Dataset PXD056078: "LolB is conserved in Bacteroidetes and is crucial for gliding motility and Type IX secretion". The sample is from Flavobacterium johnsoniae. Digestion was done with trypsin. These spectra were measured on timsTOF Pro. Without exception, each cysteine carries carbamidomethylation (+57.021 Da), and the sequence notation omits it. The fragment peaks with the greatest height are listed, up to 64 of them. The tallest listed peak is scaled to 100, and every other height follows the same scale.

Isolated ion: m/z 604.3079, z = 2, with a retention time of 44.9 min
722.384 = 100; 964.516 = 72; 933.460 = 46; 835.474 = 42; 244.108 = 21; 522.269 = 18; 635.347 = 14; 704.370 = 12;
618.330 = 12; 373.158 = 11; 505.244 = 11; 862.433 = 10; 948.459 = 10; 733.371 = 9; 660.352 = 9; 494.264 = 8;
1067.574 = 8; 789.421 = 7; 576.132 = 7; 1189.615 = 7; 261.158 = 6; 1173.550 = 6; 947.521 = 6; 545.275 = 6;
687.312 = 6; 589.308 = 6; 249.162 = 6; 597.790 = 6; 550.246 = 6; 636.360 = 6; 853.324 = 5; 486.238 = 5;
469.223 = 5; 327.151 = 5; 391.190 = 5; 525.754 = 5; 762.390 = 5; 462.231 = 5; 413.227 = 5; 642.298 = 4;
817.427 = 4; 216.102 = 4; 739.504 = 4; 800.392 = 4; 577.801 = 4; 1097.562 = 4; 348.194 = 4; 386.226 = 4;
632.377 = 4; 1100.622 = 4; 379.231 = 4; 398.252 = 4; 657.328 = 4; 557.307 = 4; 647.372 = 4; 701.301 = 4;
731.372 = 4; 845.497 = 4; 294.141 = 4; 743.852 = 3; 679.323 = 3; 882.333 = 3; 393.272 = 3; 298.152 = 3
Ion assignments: 261.158 = y2+ +NK | 522.269 = y4+ +NF | 635.347 = y5+ +L | 722.384 = y6+ +S | 835.474 = y7+ +L | 964.516 = y8+ +E | 244.108 = b2+ +GW | 373.158 = b3+ +E | 486.238 = b4+ +L | 800.392 = b7+ +SLN | 391.190 = y3-NH3+ | 505.244 = y4-NH3+ | 618.330 = y5-NH3+ | 704.370 = y6-H2O+
Shortlist:
- GWELSLNFNK (confidence 0.99)
PTMs: none
Precursor error: -1.7 ppm
Share of listed intensity explained: 53%
Precursor neutral mass: 1206.601 Da
Order not shown by the fragments: G1-W2, N9-K10
Probable second peptide in the scan: YLAMAAWLDR, charge 2, m/z 605.31; its peaks: 348.194 = b3+ | 589.308 = y4+ | 660.352 = y5+ | 862.433 = y7+ | 933.460 = y8+